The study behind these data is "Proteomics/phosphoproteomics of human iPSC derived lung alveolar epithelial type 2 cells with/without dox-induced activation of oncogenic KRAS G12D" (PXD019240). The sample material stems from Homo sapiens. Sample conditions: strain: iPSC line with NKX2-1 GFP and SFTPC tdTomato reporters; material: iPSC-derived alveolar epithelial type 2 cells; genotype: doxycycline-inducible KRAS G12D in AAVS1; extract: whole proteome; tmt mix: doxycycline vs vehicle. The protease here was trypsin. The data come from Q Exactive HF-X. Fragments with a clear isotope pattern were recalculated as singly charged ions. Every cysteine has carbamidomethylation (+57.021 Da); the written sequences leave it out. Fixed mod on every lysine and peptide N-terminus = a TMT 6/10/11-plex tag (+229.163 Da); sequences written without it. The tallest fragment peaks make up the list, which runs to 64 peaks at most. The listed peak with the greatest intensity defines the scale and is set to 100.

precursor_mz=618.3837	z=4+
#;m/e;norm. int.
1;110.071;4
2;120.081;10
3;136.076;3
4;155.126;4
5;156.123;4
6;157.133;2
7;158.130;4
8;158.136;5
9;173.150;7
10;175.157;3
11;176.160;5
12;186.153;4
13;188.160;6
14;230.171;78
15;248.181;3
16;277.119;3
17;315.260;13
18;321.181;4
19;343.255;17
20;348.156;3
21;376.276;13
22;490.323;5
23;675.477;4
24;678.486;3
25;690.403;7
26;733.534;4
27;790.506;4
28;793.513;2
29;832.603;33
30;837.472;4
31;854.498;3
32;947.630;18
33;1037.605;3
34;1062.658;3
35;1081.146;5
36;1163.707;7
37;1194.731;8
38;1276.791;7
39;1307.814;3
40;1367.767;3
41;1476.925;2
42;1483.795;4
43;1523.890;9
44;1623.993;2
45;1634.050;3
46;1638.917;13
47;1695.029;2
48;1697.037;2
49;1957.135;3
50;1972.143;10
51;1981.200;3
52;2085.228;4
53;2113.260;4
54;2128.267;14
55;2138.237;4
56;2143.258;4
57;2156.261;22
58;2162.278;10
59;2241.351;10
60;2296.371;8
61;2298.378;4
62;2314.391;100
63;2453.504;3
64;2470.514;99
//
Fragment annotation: {"120.081": "F immonium", "230.171": "intact tag", "315.260": "a1", "343.255": "b1", "348.156": "FEA internal", "376.276": "y1", "490.323": "b2", "690.403": "b4", "733.534": "y2", "832.603": "y3", "837.472": "b5", "947.630": "y4", "1062.658": "y5", "1163.707": "y6", "1194.731": "b6", "1276.791": "y7", "1307.814": "b7", "1523.890": "b9", "1634.050": "y8", "1638.917": "b10", "1981.200": "y11", "2128.267": "y12", "2470.514": "precursor"}
ID: IFEAFKLTDDVKK, probability 99%
Modified residues: only the fixed ones
Elemental formula: C105[13C]16H196N20[15N]4O29
Calculated monoisotopic mass: 2469.5018 Da
Mass error: +1.6 ppm
Explained intensity: 57%
Cleavages seen: 11 of 12
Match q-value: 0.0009
Protein match: Splicing factor 3B subunit 2 (SF3B2, Q13435)
Observed mass: 2469.506 Da